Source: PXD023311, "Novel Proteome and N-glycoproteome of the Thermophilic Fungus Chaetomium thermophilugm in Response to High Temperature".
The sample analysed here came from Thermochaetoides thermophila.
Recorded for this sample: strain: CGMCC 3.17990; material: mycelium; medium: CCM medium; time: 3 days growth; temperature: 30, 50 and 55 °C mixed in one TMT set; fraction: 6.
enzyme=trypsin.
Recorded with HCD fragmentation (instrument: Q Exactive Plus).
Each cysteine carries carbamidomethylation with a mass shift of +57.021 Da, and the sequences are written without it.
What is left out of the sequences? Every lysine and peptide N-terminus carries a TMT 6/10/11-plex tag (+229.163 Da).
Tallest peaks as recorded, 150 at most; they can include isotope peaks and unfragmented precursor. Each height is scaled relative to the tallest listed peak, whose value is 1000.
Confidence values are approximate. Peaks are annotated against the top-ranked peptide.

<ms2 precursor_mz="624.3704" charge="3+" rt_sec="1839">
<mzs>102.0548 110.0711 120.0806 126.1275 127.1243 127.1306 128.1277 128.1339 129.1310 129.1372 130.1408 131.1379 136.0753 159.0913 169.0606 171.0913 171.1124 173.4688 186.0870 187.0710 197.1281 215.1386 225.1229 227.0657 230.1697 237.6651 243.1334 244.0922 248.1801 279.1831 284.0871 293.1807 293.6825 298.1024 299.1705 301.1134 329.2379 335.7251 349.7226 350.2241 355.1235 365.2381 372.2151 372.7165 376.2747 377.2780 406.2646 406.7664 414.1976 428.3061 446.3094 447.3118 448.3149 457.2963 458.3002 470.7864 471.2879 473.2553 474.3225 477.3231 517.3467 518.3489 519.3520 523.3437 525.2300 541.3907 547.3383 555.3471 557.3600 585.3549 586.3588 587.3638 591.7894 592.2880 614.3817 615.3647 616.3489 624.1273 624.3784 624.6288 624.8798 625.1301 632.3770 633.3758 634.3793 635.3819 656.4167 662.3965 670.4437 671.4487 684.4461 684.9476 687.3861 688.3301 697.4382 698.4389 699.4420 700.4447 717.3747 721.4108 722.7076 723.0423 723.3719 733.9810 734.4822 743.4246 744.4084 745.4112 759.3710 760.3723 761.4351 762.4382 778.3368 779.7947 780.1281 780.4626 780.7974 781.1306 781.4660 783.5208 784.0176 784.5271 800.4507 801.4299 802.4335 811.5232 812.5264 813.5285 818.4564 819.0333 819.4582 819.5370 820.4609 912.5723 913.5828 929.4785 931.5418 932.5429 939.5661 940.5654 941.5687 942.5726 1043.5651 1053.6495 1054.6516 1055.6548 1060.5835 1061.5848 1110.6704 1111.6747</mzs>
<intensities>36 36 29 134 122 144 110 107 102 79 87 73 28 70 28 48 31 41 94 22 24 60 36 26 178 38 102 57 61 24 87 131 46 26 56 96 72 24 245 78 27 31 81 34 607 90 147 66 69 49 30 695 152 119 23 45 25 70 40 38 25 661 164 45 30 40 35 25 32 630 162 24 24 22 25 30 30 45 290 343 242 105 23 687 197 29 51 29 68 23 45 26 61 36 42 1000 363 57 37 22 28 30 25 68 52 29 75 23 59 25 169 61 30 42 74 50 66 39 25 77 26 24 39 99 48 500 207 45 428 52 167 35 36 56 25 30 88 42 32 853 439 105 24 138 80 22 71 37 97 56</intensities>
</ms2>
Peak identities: [(102.0548, "imm(E)"), (126.1275, "reporter ion"), (127.1243, "reporter ion"), (127.1306, "reporter ion"), (128.1277, "reporter ion"), (128.1339, "reporter ion"), (129.1310, "reporter ion"), (129.1372, "reporter ion"), (130.1408, "reporter ion"), (131.1379, "reporter ion"), (171.1124, "internal-LG"), (186.0870, "internal-GQ"), (187.0710, "internal-DA"), (215.1386, "internal-IE-CO"), (225.1229, "internal-IE-H2O"), (230.1697, "tag ion"), (243.1334, "internal-IE"), (244.0922, "internal-QD"), (299.1705, "internal-LGQ"), (301.1134, "internal-GQD"), (329.2379, "b1"), (372.2151, "y5-H2O++"), (372.7165, "y5-H2O++ iso1"), (376.2747, "y1"), (377.2780, "y1 iso1"), (414.1976, "internal-LGQD"), (447.3118, "y2"), (448.3149, "y2 iso1"), (457.2963, "b2"), (458.3002, "b2 iso1"), (518.3489, "y3"), (519.3520, "y3 iso1"), (557.3600, "a3"), (585.3549, "b3"), (586.3588, "b3 iso1"), (587.3638, "b3 iso2"), (615.3647, "y4-H2O"), (616.3489, "y4-NH3"), (633.3758, "y4"), (634.3793, "y4 iso1"), (635.3819, "y4 iso2"), (670.4437, "a4"), (671.4487, "a4 iso1"), (698.4389, "b4"), (699.4420, "b4 iso1"), (700.4447, "b4 iso2"), (743.4246, "y5-H2O"), (744.4084, "y5-NH3"), (745.4112, "y5-NH3 iso1"), (761.4351, "y5"), (762.4382, "y5 iso1"), (800.4507, "y6-H2O"), (801.4299, "y6-NH3"), (802.4335, "y6-NH3 iso1"), (811.5232, "b5"), (812.5264, "b5 iso1"), (813.5285, "b5 iso2"), (818.4564, "y6"), (819.4582, "y6 iso1"), (820.4609, "y6 iso2"), (912.5723, "a6"), (913.5828, "a6 iso1"), (931.5418, "y7"), (932.5429, "y7 iso1"), (940.5654, "b6"), (941.5687, "b6 iso1"), (942.5726, "b6 iso2"), (1043.5651, "y8-NH3"), (1053.6495, "b7"), (1054.6516, "b7 iso1"), (1055.6548, "b7 iso2"), (1060.5835, "y8"), (1061.5848, "y8 iso1"), (1110.6704, "b8"), (1111.6747, "b8 iso1")]
What it could be: {"VQQLIELGQDAAK": 0.99}
Share of listed intensity explained: 74%
From protein: 2-methylcitrate dehydratase-like protein (CTHT_0013170, G0S1D1)
Position in protein: 532-544
Organism: Chaetomium thermophilum
Measured neutral mass: 1870.089 Da
Order not shown by the fragments: none